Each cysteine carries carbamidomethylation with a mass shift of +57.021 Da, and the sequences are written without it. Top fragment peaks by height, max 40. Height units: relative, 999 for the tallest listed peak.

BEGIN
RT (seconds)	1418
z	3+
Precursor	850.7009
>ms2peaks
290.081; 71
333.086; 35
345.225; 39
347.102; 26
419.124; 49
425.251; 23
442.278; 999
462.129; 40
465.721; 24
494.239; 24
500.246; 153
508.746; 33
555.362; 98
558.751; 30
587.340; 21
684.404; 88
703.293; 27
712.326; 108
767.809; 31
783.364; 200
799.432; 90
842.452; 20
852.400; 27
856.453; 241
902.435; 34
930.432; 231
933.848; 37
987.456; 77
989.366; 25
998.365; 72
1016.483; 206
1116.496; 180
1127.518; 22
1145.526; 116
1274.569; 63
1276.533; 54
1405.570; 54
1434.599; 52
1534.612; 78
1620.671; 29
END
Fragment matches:
y3 +LGR: 345.225
y4 +P: 442.278
y5 +I: 555.362
y6 +E: 684.404
y7 +D: 799.432
y8 +G: 856.453
y9 +C: 1016.483
y9^2+: 508.746
y10 +E: 1145.526
y11 +E: 1274.569
y12 +C: 1434.599
y14 +GE: 1620.671
b4: 500.246
b6 +PD: 712.326
b7 +A: 783.364
b8 +F: 930.432
b8^2+: 465.721
b9 +G: 987.456
b10 +E: 1116.496
b10^2+: 558.751
b11 +C: 1276.533
b12 +E: 1405.570
b12^2+: 703.293
b13 +E: 1534.612
b13^2+: 767.809
b16^2+ +CGD: 933.848
b17^2+ +E: 998.365
y4-NH3: 425.251
y10-H2O: 1127.518
b17-H2O^2+: 989.366
a8: 902.435
int. EC: 290.081
int. CGD: 333.086
int. GEC: 347.102
int. ECE: 419.124
int. ECGD: 462.129
Interpretation: LRDDPDAFGECEECGDEIPLGR - 99%
Calculated mass: 2549.0799 Da | Matched intensity: 98% | Protein match: C4-type zinc finger domain protein, DksA/TraR family (MXAN_5718, Q1D0G7) | Residues: 76-97 | Precursor neutral mass: 2549.081 Da

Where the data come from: Species: Myxococcus xanthus DK 1622. Conditions of this sample: strain: DK1622 background; material: cells. Enzymatic digestion was performed using trypsin. Acquisition details: instrument Orbitrap Exploris 480, fragmentation HCD.